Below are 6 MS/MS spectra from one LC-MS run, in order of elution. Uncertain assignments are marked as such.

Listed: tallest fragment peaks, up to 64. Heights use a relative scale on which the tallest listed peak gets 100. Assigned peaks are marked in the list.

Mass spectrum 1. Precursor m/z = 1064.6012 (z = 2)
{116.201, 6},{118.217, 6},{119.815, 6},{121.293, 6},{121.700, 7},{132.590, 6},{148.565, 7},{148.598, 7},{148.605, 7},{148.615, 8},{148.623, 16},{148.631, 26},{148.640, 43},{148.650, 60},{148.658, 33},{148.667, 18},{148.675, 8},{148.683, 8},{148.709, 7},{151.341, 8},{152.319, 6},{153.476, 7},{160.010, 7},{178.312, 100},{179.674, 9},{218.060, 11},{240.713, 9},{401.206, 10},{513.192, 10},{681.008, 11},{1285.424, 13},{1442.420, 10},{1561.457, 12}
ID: unassigned

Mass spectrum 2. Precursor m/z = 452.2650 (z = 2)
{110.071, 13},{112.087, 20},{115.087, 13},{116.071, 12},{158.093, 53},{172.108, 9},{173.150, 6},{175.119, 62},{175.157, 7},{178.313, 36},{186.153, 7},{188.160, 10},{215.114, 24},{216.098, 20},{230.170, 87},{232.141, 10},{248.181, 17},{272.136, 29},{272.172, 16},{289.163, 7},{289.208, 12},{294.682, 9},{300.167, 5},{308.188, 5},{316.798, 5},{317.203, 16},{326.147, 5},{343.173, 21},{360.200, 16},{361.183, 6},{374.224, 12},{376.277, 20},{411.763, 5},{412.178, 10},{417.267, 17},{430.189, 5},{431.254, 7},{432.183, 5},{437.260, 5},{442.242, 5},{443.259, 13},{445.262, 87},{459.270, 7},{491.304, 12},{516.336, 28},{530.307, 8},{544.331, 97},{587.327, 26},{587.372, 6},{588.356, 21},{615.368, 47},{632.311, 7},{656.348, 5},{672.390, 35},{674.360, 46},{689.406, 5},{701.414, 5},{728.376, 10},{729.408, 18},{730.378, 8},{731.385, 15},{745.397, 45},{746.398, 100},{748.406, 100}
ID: unassigned

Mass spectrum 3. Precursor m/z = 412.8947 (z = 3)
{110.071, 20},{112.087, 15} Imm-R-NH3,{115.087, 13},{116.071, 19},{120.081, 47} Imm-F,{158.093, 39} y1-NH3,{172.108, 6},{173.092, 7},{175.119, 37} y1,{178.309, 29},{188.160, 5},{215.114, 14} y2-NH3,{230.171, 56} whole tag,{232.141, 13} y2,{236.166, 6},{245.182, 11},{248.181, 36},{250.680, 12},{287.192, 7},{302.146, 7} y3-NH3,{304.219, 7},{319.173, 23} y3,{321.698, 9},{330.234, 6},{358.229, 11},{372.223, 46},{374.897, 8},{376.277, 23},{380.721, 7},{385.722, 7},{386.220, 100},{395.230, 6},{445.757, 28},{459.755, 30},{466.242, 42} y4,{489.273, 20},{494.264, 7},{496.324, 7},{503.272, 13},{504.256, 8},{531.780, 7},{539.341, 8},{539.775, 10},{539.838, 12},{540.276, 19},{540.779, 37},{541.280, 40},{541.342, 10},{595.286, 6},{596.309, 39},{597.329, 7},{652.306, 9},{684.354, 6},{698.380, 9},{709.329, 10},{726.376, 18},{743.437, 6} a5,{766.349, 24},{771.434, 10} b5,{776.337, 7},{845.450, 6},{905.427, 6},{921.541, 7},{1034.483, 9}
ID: (tmt)-AVAWNFSGR
Confidence: likely, 80%

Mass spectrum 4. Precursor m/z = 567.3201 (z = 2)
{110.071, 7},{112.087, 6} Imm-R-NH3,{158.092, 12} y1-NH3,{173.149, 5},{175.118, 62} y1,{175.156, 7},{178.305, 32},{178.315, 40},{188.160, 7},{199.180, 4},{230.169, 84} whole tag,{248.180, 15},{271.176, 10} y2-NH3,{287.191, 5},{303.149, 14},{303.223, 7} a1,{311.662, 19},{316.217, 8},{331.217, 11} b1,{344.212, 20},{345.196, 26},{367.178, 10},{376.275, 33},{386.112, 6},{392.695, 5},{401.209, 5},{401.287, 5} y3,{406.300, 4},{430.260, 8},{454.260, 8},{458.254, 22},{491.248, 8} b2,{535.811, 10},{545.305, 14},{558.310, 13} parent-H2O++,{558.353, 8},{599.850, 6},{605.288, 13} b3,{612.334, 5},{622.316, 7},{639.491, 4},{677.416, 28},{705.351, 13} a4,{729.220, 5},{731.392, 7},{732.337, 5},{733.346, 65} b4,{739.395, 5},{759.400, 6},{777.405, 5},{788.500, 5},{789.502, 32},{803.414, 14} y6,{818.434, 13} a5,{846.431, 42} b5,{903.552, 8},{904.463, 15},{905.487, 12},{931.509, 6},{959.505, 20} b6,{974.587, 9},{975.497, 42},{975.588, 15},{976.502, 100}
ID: (tmt)-TC(cam)NQLLR
Confidence: likely, 75%

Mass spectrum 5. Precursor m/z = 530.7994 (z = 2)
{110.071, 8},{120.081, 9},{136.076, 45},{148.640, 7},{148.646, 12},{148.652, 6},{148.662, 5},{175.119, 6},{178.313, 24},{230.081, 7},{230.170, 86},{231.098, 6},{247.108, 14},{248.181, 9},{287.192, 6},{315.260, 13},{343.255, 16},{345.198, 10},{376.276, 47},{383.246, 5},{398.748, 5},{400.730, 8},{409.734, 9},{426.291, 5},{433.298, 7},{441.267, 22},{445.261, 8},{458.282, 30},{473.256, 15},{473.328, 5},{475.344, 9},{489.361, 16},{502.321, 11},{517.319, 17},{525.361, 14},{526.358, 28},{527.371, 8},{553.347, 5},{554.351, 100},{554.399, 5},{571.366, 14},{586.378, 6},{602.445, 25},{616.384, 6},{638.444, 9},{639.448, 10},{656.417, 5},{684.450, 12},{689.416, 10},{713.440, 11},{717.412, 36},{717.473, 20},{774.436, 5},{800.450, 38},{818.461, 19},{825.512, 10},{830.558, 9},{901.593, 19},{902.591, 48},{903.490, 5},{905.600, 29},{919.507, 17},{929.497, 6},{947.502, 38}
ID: not identified

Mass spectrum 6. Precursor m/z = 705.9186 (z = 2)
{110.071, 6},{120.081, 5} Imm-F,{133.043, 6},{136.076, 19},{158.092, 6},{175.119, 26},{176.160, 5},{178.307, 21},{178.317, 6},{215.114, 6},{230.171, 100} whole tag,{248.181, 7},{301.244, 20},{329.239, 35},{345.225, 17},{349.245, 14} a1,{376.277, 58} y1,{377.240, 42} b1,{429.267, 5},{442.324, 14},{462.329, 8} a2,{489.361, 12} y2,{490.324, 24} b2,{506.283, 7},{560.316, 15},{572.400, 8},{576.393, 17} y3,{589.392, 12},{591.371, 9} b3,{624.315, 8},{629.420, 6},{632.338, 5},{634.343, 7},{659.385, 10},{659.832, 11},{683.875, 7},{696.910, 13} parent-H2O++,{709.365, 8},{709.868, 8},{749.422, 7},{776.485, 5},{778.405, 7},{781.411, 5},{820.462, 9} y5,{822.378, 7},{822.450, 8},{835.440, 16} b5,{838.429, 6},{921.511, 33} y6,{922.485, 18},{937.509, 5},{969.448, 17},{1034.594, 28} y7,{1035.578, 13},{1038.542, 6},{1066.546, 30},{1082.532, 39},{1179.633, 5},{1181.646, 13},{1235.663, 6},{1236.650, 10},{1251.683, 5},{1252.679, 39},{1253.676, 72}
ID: (tmt)-FITDESLK(tmt)
Confidence: very likely, 85%
Mass error: +3.9 ppm
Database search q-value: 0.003
From protein: AT5g23340/MKD15_20 (MKD15.20, Q9FMW7)
Residues whose order the peaks leave open: D4-E5
Likely also present: (tmt)-VLFC(cam)STEIGR (2+), giving 175.119 is y1 | 345.225 is y3 | 442.324 is b2 | 589.392 is b3 | 749.422 is b4 | 822.378 is y7 | 937.509 is b6 | 969.448 is y8 | 1066.546 is b7 | 1082.532 is y9 | 1179.633 is b8 | 1236.650 is b9

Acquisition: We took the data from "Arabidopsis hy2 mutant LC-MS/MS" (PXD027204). Material from Arabidopsis thaliana was analysed. Recorded for this sample: strain: Col-4; material: seedlings; genotype: wild type; medium: half-strength Murashige and Skoog, 1% sucrose, agar; fraction: 5. Peptides were produced with trypsin as the protease. Spectra from Orbitrap Fusion Lumos, fragmentation method HCD.